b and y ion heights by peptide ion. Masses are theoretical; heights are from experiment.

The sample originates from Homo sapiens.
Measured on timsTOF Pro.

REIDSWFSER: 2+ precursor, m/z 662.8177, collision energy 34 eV
391.194[32] <y3>;
399.235[40] <b3>;
514.262[100] <b4>;
538.262[72] <y4>;
601.294[47] <b5>;
724.341[69] <y5>;
787.373[78] <b6>;
811.373[64] <y6>;
926.400[21] <y7>;
934.442[60] <b7>;
1021.474[38] <b8>;
1039.484[32] <y8>;
1150.516[25] <b9>;
1168.527[26] <y9>

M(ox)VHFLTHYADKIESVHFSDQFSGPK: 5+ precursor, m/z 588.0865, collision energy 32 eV
244.166[77] <y2>;
301.187[90] <y3>;
384.170[15] <b3>;
388.219[100] <y4>;
433.206[41] <y8++>;
441.718[39] <b7++>;
506.740[33] <y9++>;
523.250[46] <b8++>;
531.238[17] <b4>;
535.287[61] <y5>;
558.768[45] <b9++>;
575.270[39] <y10++>;
616.282[28] <b10++>;
624.804[14] <y11++>;
644.323[12] <b5>;
663.346[34] <y6>;
668.320[33] <y12++>;
680.329[47] <b11++>;
732.841[19] <y13++>;
745.370[11] <b6>;
778.373[27] <y7>;
789.383[25] <y14++>;
844.909[43] <b14++>;
853.431[11] <y15++>;
865.405[39] <y8>;
882.429[24] <b7>;
894.443[28] <b15++>;
946.463[47] <y17++>;
1012.473[22] <y9>;
1027.995[28] <y18++>;
1149.532[26] <y10>;
1248.601[12] <y11>

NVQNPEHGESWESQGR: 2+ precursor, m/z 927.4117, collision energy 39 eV
447.231[100] <y4>;
456.220[43] <b4>;
553.273[40] <b5>;
576.274[18] <y5>;
682.315[65] <b6>;
819.374[31] <b7>;
849.385[94] <y7>;
876.396[65] <b8>;
978.428[64] <y8>;
1035.449[93] <y9>;
1092.470[15] <b10>;
1172.508[64] <y10>;
1398.603[32] <y12>

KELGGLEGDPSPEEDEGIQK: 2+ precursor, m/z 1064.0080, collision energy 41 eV
445.277[57] <y4>;
485.272[87] <b5>;
574.320[53] <y5>;
689.346[26] <y6>;
727.398[37] <b7>;
899.447[100] <b9>;
1044.484[80] <y9>;
1228.569[55] <y11>;
1343.596[70] <y12>;
1529.660[29] <y14>

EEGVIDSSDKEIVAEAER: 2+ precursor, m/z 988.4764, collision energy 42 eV
259.092[53] <b2>;
316.114[60] <b3>;
375.199[100] <y3>;
415.182[28] <b4>;
504.241[24] <y4>;
528.266[55] <b5>;
575.278[74] <y5>;
643.293[49] <b6>;
674.347[12] <y6>;
787.431[43] <y7>;
916.473[64] <y8>;
932.384[12] <b9>;
1044.568[35] <y9>;
1189.522[35] <b11>;
1246.627[77] <y11>;
1333.659[21] <y12>;
1401.674[12] <b13>;
1448.686[11] <y13>;
1561.770[13] <y14>;
1601.754[44] <b15>

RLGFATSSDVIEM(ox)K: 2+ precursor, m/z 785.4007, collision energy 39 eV
294.148[37] <y2>;
423.191[7] <y3>;
536.275[46] <y4>;
545.319[55] <b5>;
635.343[37] <y5>;
646.367[35] <b6>;
733.399[31] <b7>;
750.370[16] <y6>;
820.431[27] <b8>;
837.402[8] <y7>;
935.458[63] <b9>;
1034.526[58] <b10>;
1096.519[23] <y10>;
1147.611[29] <b11>;
1276.653[100] <b12>;
1413.693[35] <y13>

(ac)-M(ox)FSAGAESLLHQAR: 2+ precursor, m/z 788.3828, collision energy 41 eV
190.053[54] <b1>;
337.122[70] <b2>;
374.215[35] <y3>;
424.154[46] <b3>;
495.191[49] <b4>;
511.274[46] <y4>;
552.212[50] <b5>;
623.249[77] <b6>;
624.358[100] <y5>;
737.442[79] <y6>;
824.474[23] <y7>;
952.408[44] <b9>;
953.516[10] <y8>;
1081.575[12] <y10>;
1152.612[10] <y11>;
1386.712[37] <y13>

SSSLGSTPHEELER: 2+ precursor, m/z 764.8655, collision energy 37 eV
262.103[100] <b3>;
375.187[50] <b4>;
432.209[33] <b5>;
519.241[42] <b6>;
546.288[10] <y4>;
620.289[47] <b7>;
675.331[51] <y5>;
812.390[58] <y6>;
854.400[27] <b9>;
909.442[79] <y7>;
1010.490[79] <y8>;
1097.522[54] <y9>;
1154.544[38] <y10>;
1225.570[10] <b12>;
1267.628[35] <y11>;
1354.612[10] <b13>;
1354.660[38] <y12>

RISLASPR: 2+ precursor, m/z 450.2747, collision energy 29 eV
357.224[99] <b3>;
359.204[71] <y3>;
430.241[93] <y4>;
470.309[94] <b4>;
541.346[93] <b5>;
543.325[72] <y5>;
628.378[90] <b6>;
630.357[86] <y6>;
725.430[74] <b7>;
743.441[100] <y7>